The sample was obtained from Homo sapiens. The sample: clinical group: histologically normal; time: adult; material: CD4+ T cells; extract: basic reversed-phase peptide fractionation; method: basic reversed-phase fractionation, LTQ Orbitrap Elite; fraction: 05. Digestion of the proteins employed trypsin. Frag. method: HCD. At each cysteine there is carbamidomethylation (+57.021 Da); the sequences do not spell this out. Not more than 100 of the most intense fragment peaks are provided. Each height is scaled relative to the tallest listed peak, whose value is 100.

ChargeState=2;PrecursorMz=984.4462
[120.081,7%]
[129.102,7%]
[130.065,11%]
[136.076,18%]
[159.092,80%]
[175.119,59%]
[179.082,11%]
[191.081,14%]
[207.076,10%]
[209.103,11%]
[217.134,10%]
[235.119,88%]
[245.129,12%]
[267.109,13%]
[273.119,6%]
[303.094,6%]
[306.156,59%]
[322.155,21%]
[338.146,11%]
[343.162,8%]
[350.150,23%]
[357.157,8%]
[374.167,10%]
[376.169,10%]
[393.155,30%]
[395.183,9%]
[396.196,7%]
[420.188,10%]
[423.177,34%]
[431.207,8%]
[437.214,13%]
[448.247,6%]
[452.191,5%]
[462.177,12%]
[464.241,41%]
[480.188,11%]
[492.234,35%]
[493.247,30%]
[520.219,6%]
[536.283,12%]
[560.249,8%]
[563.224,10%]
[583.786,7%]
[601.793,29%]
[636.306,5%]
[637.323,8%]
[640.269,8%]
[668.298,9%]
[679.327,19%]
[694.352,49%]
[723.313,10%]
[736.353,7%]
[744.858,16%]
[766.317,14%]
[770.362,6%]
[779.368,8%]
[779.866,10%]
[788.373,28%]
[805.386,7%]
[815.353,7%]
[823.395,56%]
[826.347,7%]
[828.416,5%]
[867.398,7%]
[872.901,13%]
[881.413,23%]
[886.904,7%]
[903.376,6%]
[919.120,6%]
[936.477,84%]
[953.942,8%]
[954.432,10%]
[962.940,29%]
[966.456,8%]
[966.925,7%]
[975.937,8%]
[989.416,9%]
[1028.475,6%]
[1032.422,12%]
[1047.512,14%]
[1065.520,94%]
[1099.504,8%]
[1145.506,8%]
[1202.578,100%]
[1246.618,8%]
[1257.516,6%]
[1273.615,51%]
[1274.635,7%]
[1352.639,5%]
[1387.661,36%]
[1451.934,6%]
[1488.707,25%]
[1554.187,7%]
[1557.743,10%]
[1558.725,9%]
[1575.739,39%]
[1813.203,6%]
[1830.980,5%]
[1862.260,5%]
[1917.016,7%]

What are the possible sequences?
[Carbamyl]-YWSTNAHEIEGTVFDR
How sure: 0.99
Runners-up: none in contention

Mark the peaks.
1202.58 is y10; 1065.52 is y9; 936.48 is y8; 159.09 is imm(W); 175.12 is y1; 823.40 is y7; 1273.62 is y11; 694.35 is y6; 1575.74 is y14; 1387.66 is y12; 393.16 is b2; 601.79 is y10²⁺; 788.37 is y14²⁺; 1488.71 is y13; 881.41 is y15²⁺; 136.08 is imm(Y); 744.86 is y13²⁺; 766.32 is b6; 1047.51 is y9-H2O; 437.21 is y3; 267.11 is HE internal; 872.90 is y15-NH3²⁺; 1032.42 is b8; 462.18 is b3-H2O; 536.28 is y4; 209.10 is AH internal; 338.15 is AHE internal; 179.08 is a1; 480.19 is b3; 779.87 is y14-NH3²⁺; 207.08 is b1; 563.22 is b4-H2O; 374.17 is STNA internal; 420.19 is y3-NH3; 1558.73 is y14-NH3; 1145.51 is b9; 975.94 is p-NH3²⁺; 779.37 is y14-H2O²⁺; 805.39 is y7-H2O; 120.08 is imm(F); 903.38 is b7; 273.12 is y2-NH3; 1257.52 is b10-NH3; 452.19 is a3